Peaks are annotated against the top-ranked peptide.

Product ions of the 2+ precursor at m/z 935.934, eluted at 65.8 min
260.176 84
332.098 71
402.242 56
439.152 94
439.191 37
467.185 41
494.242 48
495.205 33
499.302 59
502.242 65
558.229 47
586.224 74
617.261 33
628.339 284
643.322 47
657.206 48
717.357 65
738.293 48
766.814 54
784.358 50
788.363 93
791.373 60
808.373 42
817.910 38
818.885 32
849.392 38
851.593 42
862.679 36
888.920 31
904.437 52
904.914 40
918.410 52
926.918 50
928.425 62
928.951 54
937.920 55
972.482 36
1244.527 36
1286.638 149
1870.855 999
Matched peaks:
y3 +QVR: 402.242
y5 +PE: 628.339
y6 +C(cam): 788.363
y10++: 643.322
y13++ +GM(ox)F: 818.885
b5: 586.224
precursor-H2O++: 926.918
precursor: 1870.855
Hits: {"YAGM(ox)FPTWLC(cam)PEQVR": "good"}
PTMs: oxidation on M4 and carbamidomethylation on C10 | Chemical formula: C85H123N21O23S2 | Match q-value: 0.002 | Observed mass: 1869.853 Da

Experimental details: Enzymatic digestion was performed using trypsin.